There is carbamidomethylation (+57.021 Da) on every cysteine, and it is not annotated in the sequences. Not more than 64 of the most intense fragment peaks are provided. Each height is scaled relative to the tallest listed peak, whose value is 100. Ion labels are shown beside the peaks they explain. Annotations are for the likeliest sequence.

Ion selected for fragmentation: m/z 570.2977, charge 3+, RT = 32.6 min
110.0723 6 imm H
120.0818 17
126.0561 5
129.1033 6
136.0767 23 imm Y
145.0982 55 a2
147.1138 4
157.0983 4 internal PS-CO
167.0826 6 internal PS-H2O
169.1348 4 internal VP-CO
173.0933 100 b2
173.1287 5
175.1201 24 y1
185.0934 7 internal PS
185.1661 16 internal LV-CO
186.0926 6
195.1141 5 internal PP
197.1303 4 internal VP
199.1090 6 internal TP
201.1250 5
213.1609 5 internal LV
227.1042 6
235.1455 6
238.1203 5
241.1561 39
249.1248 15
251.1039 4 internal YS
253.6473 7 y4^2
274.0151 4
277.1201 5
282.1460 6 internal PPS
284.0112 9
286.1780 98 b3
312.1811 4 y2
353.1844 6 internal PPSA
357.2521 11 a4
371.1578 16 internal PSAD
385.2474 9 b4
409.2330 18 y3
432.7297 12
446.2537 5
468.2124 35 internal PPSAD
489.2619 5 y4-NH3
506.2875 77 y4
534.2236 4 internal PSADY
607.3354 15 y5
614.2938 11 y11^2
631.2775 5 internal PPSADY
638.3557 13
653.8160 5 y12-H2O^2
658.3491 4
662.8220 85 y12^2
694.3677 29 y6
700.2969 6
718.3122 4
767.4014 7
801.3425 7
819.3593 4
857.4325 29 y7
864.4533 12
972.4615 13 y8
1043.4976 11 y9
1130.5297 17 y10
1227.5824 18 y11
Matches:
* TALVPPSADYSTPPHR 0.99
Modified residues: none
Molecular formula: C76H117N21O24
Theoretical neutral mass: 1707.8580 Da
Error: +7.7 ppm
Share of listed intensity explained: 79%
Bond coverage: 14 of 15
Species: Homo sapiens
Stretches of unproven order: T1-A2

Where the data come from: Source organism: Homo sapiens. For digestion, trypsin was used. Fragmentation: HCD.